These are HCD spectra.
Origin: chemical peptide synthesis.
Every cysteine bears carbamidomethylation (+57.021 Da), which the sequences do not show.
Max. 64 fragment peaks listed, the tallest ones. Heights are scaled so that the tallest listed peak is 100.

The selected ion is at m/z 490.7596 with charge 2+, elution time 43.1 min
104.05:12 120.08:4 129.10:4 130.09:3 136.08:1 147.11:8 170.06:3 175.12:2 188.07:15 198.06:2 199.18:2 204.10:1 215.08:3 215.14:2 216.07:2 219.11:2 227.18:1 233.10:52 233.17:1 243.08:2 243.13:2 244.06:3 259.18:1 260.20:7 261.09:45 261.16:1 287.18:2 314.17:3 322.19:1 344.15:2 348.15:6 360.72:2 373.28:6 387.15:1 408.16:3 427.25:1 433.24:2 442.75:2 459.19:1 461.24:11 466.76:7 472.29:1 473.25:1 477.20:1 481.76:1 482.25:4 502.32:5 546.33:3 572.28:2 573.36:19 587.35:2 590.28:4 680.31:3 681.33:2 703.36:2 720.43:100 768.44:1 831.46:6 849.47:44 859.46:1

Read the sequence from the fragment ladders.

From precursor m/z 490.7596 and charge 2+, the neutral mass comes to 979.505 Da.

y ions read from the C-terminal end; the starting point is water plus a proton (19.018):
y1 147.11: +128.09 = K
y2 260.20: +113.09 = L/I
y3 373.28: +113.08 = L/I
y4 502.32: +129.04 = E
y5 573.36: +71.04 = A
y6 720.43: +147.07 = F
y7 849.47: +129.04 = E
Gap between the last y ion and the whole peptide (MH+): 131.04 = M

b series | from N-terminus | start H+ (1.007):
b2 261.09: +260.08 = perhaps E + M (order unknown)
b3 408.16: +147.07 = F

Match: MEFAELIK, calculated mass 979.505 Da. The mass differences alone cannot distinguish L from I.

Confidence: 99%
Fragment annotation: M immonium 104.05; F immonium 120.08; y1-H2O 129.10; y1-NH3 130.09; y1 147.11; internal LI-CO 199.18; internal EL-CO 215.14; internal FA 219.11; internal LI 227.18; a2 233.10; b2-H2O 243.08; internal EL 243.13; y2 260.20; b2 261.09; internal AEL 314.17; internal EFA 348.15; y6²⁺ 360.72; y3 373.28; b3 408.16; internal AELI 427.25; internal FAEL 461.24; internal EFAE 477.20; precursor-H2O²⁺ 481.76; precursor-NH3²⁺ 482.25; y4 502.32; y5 573.36; y6 720.43; y7-H2O 831.46; y7 849.47